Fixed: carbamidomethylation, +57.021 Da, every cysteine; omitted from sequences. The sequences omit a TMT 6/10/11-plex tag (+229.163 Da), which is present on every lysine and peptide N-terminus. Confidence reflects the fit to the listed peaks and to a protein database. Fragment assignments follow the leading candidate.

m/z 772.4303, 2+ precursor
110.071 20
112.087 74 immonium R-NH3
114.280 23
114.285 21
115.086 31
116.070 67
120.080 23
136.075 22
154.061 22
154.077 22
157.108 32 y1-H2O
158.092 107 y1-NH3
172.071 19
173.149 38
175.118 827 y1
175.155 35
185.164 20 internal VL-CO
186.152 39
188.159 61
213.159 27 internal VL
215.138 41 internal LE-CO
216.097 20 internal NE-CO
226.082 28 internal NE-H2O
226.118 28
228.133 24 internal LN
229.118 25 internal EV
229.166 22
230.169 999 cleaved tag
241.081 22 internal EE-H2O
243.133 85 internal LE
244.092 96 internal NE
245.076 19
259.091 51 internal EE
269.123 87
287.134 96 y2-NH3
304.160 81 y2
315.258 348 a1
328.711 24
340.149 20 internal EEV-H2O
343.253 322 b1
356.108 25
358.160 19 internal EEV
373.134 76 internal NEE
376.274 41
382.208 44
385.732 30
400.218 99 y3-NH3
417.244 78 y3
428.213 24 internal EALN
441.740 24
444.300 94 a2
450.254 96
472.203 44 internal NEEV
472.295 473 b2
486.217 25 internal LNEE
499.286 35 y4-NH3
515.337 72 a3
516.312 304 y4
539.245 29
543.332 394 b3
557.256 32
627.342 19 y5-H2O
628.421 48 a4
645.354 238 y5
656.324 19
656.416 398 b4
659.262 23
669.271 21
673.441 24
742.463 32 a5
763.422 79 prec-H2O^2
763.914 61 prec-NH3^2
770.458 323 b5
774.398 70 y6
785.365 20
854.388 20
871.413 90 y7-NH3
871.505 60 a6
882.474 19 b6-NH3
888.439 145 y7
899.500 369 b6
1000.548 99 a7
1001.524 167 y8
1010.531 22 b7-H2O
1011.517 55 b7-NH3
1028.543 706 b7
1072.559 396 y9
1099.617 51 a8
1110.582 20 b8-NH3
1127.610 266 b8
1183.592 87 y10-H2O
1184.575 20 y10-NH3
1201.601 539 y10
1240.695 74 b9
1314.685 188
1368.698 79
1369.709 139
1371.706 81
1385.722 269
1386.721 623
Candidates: {"IEALNEEVLER": "almost certain"}
Modified residues: only the fixed ones
Chemical formula: C64[13C]4H115N16[15N]O23
Monoisotopic mass: 1542.8456 Da
Mass error: +0.3 ppm
Bonds covered: 10 of 10
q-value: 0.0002
From protein: Cilia- and flagella-associated protein 43 (CHLRE_08g374700v5, A0A2K3DHL8)
Precursor neutral mass: 1542.846 Da
Stretches of unproven order: none

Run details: Sample from Chlamydomonas reinhardtii. Conditions of this sample: method: TMT 6-plex, Q Exactive Plus. Proteins were subjected to digestion with trypsin. Method used for fragmentation: HCD.